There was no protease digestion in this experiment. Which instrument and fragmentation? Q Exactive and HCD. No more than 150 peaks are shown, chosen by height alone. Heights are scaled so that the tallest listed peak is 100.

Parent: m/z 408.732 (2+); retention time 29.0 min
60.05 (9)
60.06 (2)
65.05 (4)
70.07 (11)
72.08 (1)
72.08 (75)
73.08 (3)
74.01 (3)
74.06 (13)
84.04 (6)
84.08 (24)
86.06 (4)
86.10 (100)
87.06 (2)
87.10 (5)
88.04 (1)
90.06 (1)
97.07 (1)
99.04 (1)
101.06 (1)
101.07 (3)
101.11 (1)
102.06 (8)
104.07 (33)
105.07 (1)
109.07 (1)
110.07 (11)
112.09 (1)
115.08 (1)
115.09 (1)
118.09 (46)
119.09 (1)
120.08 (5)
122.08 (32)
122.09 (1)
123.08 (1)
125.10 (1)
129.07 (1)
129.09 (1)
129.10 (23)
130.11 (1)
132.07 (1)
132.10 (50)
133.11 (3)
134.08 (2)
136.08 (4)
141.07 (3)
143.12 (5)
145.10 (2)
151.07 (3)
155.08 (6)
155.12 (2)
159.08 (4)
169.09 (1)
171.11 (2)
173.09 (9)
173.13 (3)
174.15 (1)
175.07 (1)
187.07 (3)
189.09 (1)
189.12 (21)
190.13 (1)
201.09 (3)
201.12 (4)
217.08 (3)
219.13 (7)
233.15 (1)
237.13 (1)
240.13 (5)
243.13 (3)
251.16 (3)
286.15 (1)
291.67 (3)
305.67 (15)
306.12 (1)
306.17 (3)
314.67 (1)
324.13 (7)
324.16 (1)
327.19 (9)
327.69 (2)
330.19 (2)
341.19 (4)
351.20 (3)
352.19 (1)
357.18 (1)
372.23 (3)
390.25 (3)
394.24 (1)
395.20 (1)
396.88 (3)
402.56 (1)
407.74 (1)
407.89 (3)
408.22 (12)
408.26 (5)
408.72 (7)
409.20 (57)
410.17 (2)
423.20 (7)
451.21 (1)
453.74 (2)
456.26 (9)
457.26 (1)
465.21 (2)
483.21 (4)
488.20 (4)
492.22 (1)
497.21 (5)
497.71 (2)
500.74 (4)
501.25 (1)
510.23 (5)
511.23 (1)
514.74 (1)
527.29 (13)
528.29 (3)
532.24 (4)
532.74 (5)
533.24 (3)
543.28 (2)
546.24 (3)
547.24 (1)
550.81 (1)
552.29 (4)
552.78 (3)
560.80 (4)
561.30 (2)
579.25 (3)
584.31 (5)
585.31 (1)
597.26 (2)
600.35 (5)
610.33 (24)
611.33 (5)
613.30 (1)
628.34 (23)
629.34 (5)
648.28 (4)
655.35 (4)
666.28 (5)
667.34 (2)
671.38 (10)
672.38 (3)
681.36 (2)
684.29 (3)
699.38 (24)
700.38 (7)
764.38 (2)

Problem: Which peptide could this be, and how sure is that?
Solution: REAVATAV, 95%

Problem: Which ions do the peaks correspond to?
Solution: 72.08 = immonium V; 73.08 = immonium V isotope; 74.06 = immonium T; 84.04 = immonium E-H2O; 102.06 = immonium E; 112.09 = immonium R-NH3; 118.09 = y1; 119.09 = y1 isotope; 171.11 = y2-H2O; 189.12 = y2; 190.13 = y2 isotope; 286.15 = b2; 305.67 = b6-H2O++; 306.17 = b6-H2O++ isotope; 314.67 = b6++; 341.19 = b7-H2O++; 357.18 = b3; 456.26 = b4; 457.26 = b4 isotope; 527.29 = b5; 600.35 = a6; 610.33 = b6-H2O; 611.33 = b6-H2O isotope; 628.34 = b6; 629.34 = b6 isotope; 671.38 = a7; 681.36 = b7-H2O; 699.38 = b7; 700.38 = b7 isotope